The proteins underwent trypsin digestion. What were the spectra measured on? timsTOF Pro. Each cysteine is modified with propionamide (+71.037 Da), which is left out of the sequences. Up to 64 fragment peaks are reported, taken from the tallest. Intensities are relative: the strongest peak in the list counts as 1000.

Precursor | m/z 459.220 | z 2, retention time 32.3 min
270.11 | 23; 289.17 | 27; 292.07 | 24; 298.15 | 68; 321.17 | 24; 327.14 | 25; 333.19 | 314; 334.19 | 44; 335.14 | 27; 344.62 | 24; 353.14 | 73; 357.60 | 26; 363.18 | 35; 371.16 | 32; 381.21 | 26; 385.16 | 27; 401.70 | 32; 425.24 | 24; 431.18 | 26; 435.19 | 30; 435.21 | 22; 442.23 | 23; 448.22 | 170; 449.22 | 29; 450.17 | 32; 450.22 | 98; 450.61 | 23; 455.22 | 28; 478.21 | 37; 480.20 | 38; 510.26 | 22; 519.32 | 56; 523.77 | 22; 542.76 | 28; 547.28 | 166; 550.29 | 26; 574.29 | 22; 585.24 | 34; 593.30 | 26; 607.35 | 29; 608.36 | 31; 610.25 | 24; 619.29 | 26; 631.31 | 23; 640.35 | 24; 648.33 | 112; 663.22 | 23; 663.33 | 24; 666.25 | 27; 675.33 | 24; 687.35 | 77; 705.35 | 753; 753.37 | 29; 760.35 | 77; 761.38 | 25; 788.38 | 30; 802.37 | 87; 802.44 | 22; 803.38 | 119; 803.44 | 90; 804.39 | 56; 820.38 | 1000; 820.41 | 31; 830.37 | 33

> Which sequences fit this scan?
PDGTVDGTR (99%)

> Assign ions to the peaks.
333.19 → y3
448.22 → y4
547.28 → y5
648.33 → y6
705.35 → y7
820.38 → y8
270.11 → b3
371.16 → b4
431.18 → y4-NH3
687.35 → y7-H2O
802.37 → y8-H2O
353.14 → b4-H2O
450.22 → parent-H2O^2+

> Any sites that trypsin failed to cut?
No missed cleavages.

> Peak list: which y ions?
y3, y4, y5, y6, y7 and y8.

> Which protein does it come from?
Fibroblast growth factor 1 (FGF1, P05230), residues 42 to 50.

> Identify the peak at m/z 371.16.
The peak at m/z 371.16 comes from b4, that is, the first 4 residues (PDGT), charge 1+.